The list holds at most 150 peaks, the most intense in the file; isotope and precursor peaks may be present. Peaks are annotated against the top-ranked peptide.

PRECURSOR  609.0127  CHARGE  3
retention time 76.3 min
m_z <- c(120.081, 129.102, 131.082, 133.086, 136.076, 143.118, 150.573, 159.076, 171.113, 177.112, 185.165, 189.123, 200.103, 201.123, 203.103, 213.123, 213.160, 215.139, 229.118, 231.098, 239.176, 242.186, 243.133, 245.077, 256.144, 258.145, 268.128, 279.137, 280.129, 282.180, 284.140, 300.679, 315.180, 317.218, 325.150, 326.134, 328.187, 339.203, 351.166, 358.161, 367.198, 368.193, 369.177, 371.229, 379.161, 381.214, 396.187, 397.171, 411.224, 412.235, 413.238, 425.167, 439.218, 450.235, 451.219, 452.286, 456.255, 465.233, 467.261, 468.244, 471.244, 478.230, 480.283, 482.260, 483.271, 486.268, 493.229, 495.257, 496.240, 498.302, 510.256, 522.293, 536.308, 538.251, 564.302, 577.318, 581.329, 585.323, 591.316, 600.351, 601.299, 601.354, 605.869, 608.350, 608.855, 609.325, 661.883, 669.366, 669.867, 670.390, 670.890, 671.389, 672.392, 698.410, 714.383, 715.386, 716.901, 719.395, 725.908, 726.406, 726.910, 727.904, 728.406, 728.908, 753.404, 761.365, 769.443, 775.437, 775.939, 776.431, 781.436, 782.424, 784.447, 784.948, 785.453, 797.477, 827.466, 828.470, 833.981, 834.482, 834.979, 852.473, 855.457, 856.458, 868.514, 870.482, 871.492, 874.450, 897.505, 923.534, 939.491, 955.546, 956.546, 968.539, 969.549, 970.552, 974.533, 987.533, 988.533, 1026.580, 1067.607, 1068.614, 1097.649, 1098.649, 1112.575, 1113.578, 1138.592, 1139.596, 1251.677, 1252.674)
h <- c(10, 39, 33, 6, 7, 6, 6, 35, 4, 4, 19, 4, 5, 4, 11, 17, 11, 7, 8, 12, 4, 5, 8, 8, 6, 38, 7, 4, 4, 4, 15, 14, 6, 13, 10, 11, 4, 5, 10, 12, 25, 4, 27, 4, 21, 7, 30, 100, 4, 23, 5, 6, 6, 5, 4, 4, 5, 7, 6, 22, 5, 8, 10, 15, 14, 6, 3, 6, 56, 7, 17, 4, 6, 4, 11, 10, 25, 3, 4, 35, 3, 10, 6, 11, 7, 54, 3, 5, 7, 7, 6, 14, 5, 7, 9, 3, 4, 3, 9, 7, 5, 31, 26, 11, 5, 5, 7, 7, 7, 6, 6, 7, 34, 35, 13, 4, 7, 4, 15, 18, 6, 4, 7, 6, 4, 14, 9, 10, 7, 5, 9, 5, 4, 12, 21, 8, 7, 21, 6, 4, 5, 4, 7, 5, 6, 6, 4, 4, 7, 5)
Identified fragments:
189.123 y(2)+
317.218 y(3)+
600.351 y(5)+
300.679 y(5)++
671.389 y(6)+
870.482 y(8)+
969.549 y(9)+
1097.649 y(10)+
605.869 y(11)++
670.390 y(12)++
727.904 y(13)++
784.447 y(14)++
833.981 y(15)++
159.076 b(2)+
258.145 b(3)+
371.229 b(4)+
955.546 b(9)+
1026.580 b(10)+
171.113 y(2)-H2O+
486.268 y(4)-NH3+
782.424 y(7)-NH3+
661.883 y(12)-NH3++
719.395 y(13)-NH3++
775.437 y(14)-H2O++
468.244 b(5)-H2O+
131.082 a(2)+
328.187 internal VLD
358.161 internal LDE
368.193 internal AQAP
412.235 internal PWK
471.244 internal LDEL
483.271 internal APWK
413.238 internal PWK M+1
601.354 y(5)+ M+1
670.890 y(12)++ M+1
672.392 y(6)+ M+1
728.406 y(13)++ M+1
728.908 y(13)++ M+2
775.939 y(14)-H2O++ M+1
784.948 y(14)++ M+1
785.453 y(14)++ M+2
834.482 y(15)++ M+1
834.979 y(15)++ M+2
871.492 y(8)+ M+1
956.546 b(9)+ M+1
970.552 y(9)+ M+1
1098.649 y(10)+ M+1
Suggested sequence: SAVLDELKVAQAPWKAV
Assignment confidence: 99%
PTMs: none; Explained intensity: 37%; Backbone bonds with an ion: 13 of 16; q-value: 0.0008; Protein: Carbamoyl-phosphate synthase [ammonia], mitochondrial (CPS1, P31327); Taxon: Homo sapiens

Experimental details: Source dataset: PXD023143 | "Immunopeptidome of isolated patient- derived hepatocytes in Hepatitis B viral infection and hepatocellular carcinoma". Organism: Homo sapiens. Sample details: extract: HLA-I bound peptides (immunoprecipitation). Proteolytic digestion was not part of the sample preparation. Fragmentation by HCD; spectra measured on Orbitrap Fusion Lumos.